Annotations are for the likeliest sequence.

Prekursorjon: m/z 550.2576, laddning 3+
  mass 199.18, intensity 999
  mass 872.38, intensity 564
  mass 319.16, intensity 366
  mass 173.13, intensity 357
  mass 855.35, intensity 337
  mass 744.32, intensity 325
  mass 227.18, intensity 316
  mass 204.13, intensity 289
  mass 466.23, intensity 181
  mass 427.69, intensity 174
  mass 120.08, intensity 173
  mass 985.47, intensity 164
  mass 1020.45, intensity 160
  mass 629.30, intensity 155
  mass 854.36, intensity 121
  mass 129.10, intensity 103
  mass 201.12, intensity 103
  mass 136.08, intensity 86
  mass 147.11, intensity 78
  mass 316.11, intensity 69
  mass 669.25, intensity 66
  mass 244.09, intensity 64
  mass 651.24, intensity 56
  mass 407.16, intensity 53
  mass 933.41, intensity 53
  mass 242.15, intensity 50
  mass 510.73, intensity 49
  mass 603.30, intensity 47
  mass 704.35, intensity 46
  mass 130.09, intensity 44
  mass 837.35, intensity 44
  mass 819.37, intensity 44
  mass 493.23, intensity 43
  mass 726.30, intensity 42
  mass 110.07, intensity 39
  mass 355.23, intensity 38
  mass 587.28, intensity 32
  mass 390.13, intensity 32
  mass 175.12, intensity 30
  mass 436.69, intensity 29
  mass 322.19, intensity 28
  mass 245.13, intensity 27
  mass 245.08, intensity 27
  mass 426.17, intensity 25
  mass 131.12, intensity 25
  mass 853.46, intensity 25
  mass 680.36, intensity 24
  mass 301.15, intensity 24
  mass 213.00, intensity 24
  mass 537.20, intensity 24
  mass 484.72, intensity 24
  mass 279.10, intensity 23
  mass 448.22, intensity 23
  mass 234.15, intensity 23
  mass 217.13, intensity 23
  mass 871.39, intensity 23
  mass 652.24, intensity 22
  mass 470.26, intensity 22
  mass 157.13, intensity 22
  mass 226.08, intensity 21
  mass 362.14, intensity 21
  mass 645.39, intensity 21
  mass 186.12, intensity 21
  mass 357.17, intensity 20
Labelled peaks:
* 110.07 = imm. H
* 120.08 = imm. F
* 173.13 = a2
* 175.12 = y1
* 201.12 = b2
* 322.19 = y2
* 510.73 = y9 2+
* 603.30 = y5
* 704.35 = y6
* 819.37 = y7
* 933.41 = y8
* 1020.45 = y9
Candidate: SLEDAISNDTSGHFR - confident
Mods: none; Molecular formula: C68H105N21O27; Theoretical neutral mass: 1647.7489 Da; Mass error: +1.3 ppm; Matched intensity: 17%; Protein match: Annexin (anxa11b, A0A8M1PC84); Residues: 301-315; Organism: Danio rerio

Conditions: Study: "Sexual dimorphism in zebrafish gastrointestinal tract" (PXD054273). The sample comes from Danio rerio. Conditions of this sample: material: gastrointestinal tract. The sample was digested using trypsin. The measurements used Q Exactive HF as the mass spectrometer and HCD for fragmentation.